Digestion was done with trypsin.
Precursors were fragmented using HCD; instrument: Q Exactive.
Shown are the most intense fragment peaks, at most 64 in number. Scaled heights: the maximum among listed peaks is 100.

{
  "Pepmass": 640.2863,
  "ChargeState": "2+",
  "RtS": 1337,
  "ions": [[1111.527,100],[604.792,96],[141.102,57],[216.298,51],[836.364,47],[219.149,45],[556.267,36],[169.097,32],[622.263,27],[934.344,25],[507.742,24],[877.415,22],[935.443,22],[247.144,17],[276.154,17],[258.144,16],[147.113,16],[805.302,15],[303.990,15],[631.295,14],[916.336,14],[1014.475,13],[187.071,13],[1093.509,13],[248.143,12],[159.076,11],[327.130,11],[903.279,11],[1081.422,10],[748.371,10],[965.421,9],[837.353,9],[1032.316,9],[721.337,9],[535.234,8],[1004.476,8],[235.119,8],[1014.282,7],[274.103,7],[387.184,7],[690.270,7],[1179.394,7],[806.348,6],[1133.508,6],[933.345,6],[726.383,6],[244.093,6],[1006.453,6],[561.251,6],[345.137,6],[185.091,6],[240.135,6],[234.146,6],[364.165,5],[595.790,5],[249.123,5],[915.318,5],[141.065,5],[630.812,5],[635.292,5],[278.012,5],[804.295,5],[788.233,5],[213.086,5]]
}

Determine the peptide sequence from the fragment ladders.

Since the precursor at m/z 640.2863 has charge 2+, its neutral mass is 1278.558 Da.

y ladder (C-terminus first), start = water + proton (19.018):
y1 147.113: +128.095 = K
y2 234.146: +87.033 = S
y? 535.234: +301.088 = a mass that would fit D + W
y? 622.263: +87.029 = S
y? 721.337: +99.074 = V
y? 836.364: +115.027 = D
y? 935.443: +99.079 = V
y? 1093.509: +158.066 = a mass that would fit A + S, or G + T
Difference between MH+ and the last y ion: 186.06 = a mass that would fit A + D, or E + G

b series, N-terminal end first, starting from the mass of a proton (1.007):
b? 187.071: +186.064 = a mass that would fit W, or A + D, or E + G
b? 274.103: +87.032 = S
b? 345.137: +71.034 = A

The steps fix <186.064>SAVDVS<301.088>SK, where a mass stands for residues that they leave open.

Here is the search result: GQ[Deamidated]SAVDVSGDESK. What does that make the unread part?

- GQ[Deamidated]: calculated 186.064, observed 186.064
- GDE: calculated 301.091, observed 301.088
The peptide's calculated mass is 1278.558 Da.

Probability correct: 0.98
Explained peaks: y8 = 836.364 | y6 = 622.263 | y9 = 935.443 | y1 = 147.113 | b2 = 187.071 | y11 = 1093.509 | a2 = 159.076 | b4-H2O = 327.130 | y7 = 721.337 | y5 = 535.234 | b3 = 274.103 | y10 = 1006.453 | b4 = 345.137 | y2 = 234.146